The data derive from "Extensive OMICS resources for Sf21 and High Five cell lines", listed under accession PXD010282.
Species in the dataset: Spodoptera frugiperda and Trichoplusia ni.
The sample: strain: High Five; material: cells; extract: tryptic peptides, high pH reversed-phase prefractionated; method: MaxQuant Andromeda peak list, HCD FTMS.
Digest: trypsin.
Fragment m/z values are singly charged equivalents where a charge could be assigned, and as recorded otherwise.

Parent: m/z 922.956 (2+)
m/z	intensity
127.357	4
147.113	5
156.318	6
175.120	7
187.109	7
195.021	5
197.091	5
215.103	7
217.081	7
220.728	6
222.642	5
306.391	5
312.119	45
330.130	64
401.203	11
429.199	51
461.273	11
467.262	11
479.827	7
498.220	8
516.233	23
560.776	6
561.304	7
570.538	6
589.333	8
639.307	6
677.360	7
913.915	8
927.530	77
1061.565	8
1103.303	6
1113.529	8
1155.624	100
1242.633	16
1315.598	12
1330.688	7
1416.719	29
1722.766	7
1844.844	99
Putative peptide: (ac)-ATDVSSSPMPQLQSVQK
Confidence in the match: very strong
Also possible: none
Modified residues: acetylation on the N-terminus
Molecular formula: C77H129N21O29S
Matched intensity: 66%
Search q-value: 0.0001
Source protein: Lipid storage droplets surface-binding protein 2 isoform X1 (LOC113493424, A0A7E5VFY4)
Position in protein: 2-18
Fragment assignments: {"147.113": "y1", "187.109": "a2", "197.091": "b2-H2O", "215.103": "b2", "217.081": "internal-TD", "312.119": "b3-H2O", "330.130": "b3", "401.203": "a4", "429.199": "b4", "461.273": "y4", "467.262": "internal-PQLQ", "498.220": "b5-H2O", "516.233": "b5", "589.333": "y5", "927.530": "y8", "1155.624": "y10", "1416.719": "y13"}